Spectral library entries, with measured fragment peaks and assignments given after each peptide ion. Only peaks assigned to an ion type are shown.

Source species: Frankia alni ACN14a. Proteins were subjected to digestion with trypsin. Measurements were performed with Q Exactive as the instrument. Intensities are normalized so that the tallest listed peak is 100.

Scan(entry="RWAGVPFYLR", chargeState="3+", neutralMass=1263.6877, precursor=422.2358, mz_array=[112.088,120.081,136.076,157.108,158.093,159.092,175.119,217.134,245.129,249.159,271.177,277.155,283.145,288.203,311.137,348.198,408.191,414.225,416.233,434.239,443.253,451.266,454.217,471.246,542.320,570.315,598.335,678.357,695.388], intensity_array=[6,9,9,8,6,2,37,31,16,6,5,2,4,9,2,39,7,5,2,5,12,48,5,100,73,44,64,4,57], annotation=["immonium R-NH3","immonium F","immonium Y","y1-H2O","y1-NH3","immonium W","y1","internal PF-CO","internal PF","internal YL-CO","y2-NH3","internal YL","internal FY-CO","y2","internal FY","y5++","internal PFY","b3","p-H2O+++","y3-NH3","a4","y3","b4-NH3","b4","a5","b5","y4","y5-NH3","y5"])
Confidence: confident

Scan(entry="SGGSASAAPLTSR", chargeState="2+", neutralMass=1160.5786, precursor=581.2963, mz_array=[117.066,145.061,159.076,175.119,184.072,202.082,261.117,262.150,271.104,289.114,332.154,342.141,360.151,363.196,429.173,556.310,571.243,572.292,573.336,644.372,715.410,802.442,873.479,960.504], intensity_array=[8,24,11,19,6,24,5,5,21,13,5,24,10,4,5,7,4,4,87,55,55,100,37,6], annotation=["a2","b2","internal SA","y1","b3-H2O","b3","a4","y2","b4-H2O","b4","a5","b5-H2O","b5","y3","b6-H2O","y5-NH3","b8-H2O","p-H2O++","y5","y6","y7","y8","y9","y10"])
Confidence: confident

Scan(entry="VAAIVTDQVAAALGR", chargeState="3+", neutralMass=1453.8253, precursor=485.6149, mz_array=[101.071,115.087,143.082,143.118,157.133,158.093,171.113,173.128,175.120,183.113,185.128,185.165,201.123,213.159,214.119,215.115,217.084,232.140,242.150,244.093,256.167,284.198,327.239,328.199,345.141,345.224,355.234,416.262,444.207,454.301,487.299,537.339,558.336,657.404,670.381,785.464,798.437,900.494,1001.542], intensity_array=[10,9,9,22,13,6,32,6,24,4,13,25,8,13,7,5,5,13,28,8,6,5,12,7,8,16,23,34,8,12,60,4,100,20,5,5,9,5,7], annotation=["immonium Q","internal AA-CO","internal AA","a2","internal AI-CO","y1-NH3","b2","internal VT-CO","y1","internal VT-H2O","internal AI","internal IV-CO","internal VT","internal IV","internal AAA","y2-NH3","internal TD","y2","b3","internal DQ","internal AAI","internal AIV","a4","y3-NH3","internal TDQ","y3","b4","y4","internal VTDQ","b5","y5","b6-H2O","y6","y7","b7","y8","b8","y9","y10"])
Confidence: confident

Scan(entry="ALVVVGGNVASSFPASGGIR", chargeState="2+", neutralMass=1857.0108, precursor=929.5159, mz_array=[157.134,171.149,175.119,185.129,199.144,213.160,284.197,298.212,312.229,328.161,355.271,383.265,402.247,454.337,482.334,489.278,640.336,657.369,693.396,710.423,804.436,809.490,891.470,978.501,1031.535,1049.538,1148.609,1262.653,1319.673,1359.675,1376.694,1458.734,1475.762,1574.834], intensity_array=[12,10,14,46,11,4,98,3,4,8,17,56,7,4,8,6,6,51,6,7,19,8,21,43,4,82,19,13,29,9,100,4,42,10], annotation=["a2","internal VV-CO","y1","b2","internal VV","internal LV","b3","internal VVV","internal LVV","internal VGGN","a4","b4","y4","a5","b5","y5","y7-NH3","y7","b8-NH3","b8","y8","b9","y9","y10","y11-H2O","y11","y12","y13","y14","y15-NH3","y15","y16-NH3","y16","y17"])
Confidence: confident

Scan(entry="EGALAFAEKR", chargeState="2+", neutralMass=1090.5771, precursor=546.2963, mz_array=[84.045,84.081,86.097,102.056,120.081,157.133,169.061,175.119,185.129,187.071,191.117,219.113,240.097,242.150,258.109,303.214,313.187,325.684,343.198,353.182,361.203,371.195,417.746,424.218,432.257,453.265,481.775,503.295,537.292,650.362,721.399,834.484], intensity_array=[6,7,100,6,21,13,8,62,14,26,8,12,13,8,56,34,8,10,8,25,19,6,16,12,12,8,10,39,25,87,100,22], annotation=["immonium E-H2O","immonium K-NH3","immonium L/I","a1","immonium F","internal AL-CO","b2-H2O","y1","internal AL","b2","internal AF-CO","internal AF","b3-H2O","internal GAL","b3","y2","internal GALA","y5++","a4","b4-H2O","y6++","b4","y7++","b5-H2O","y3","y8++","y9++","y4","p-H2O++","y5","y6","y7"])
Confidence: confident